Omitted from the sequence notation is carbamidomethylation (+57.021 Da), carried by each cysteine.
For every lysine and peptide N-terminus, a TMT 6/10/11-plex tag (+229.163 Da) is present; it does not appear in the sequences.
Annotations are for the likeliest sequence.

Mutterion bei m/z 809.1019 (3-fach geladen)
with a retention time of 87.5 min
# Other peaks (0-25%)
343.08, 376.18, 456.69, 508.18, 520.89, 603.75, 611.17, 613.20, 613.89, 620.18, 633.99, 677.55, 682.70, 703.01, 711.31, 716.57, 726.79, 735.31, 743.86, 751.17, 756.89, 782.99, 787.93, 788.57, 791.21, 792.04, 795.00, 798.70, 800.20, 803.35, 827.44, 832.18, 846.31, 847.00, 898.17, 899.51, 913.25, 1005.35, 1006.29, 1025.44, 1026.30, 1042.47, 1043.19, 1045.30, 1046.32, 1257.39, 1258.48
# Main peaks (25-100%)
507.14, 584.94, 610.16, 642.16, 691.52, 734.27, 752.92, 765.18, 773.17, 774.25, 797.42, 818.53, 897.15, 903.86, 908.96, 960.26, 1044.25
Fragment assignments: 376.18: y1 | 456.69: b6^2+ | 507.14: y2 | 508.18: y2 13C | 520.89: b7^2+ | 584.94: b8^2+ | 613.20: b9^2+ | 620.18: y3 | 642.16: b10^2+ | 691.52: b11^2+ | 734.27: y4 | 735.31: y4 13C | 765.18: b5 or b12^2+ | 846.31: b13^2+ | 897.15: y5 | 898.17: y5 13C | 903.86: b14^2+ | 960.26: b15^2+ | 1025.44: b16^2+ | 1044.25: y6 | 1045.30: y6 13C | 1257.39: y9
Match: GLPHMFQQGGVFYNIMK, 0.99
Precursor error: -0.6 ppm | Bonds covered: 11 of 16 | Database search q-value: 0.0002 | Order not fixed by the main ion series: G1-F6

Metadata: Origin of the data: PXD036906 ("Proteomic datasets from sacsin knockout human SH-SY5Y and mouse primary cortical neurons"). Sampled organism(s): Mus musculus. enzyme=trypsin. The method of fragmentation was CID. Fragment tolerance: 0.5 m/z.